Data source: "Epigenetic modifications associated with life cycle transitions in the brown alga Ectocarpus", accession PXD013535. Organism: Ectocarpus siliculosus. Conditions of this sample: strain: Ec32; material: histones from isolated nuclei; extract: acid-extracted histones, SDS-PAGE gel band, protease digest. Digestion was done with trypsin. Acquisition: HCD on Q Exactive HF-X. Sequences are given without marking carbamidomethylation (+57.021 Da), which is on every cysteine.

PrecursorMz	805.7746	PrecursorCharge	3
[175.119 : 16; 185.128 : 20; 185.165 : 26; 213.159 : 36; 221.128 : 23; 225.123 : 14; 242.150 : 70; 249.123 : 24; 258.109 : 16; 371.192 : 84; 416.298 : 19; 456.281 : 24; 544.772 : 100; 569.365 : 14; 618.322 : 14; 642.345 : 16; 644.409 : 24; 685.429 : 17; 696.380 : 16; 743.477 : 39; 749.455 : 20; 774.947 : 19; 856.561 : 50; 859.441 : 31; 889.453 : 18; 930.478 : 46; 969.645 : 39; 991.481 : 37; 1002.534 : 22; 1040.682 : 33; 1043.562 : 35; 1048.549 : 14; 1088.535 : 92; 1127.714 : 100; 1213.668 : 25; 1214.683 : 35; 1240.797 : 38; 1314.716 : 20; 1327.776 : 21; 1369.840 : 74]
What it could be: {"VILPEGAHNIVALPPFEGVSEAR": 0.90}
Calculated monoisotopic mass: 2414.2958 Da; Precursor mass error: +2.6 ppm; Explained intensity: 28%; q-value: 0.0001; Source protein: Dolichyl-diphosphooligosaccharide--protein glycosyltransferase subunit 1 (RPN1, D7FKM8); Taxon: Ectocarpus siliculosus
Explained peaks:
- 175.12: y1 +R
- 618.32: y6
- 991.48: y9 +PFE
- 1088.54: y10 +P
- 544.77: y10(2+)
- 213.16: b2 +VI
- 1214.68: b12
- 1327.78: b13 +L
- 185.17: a2
- 258.11: internal EGA
Looks chimeric with: IQEISALLVIDKLR [z=2] - b2 242.15, b3 371.19, y3 416.30, b6 642.35, y5 644.41, y6 743.48, y7 856.56, y8 969.65, y9 1040.68, y10 1127.71, y11 1240.80, y12 1369.84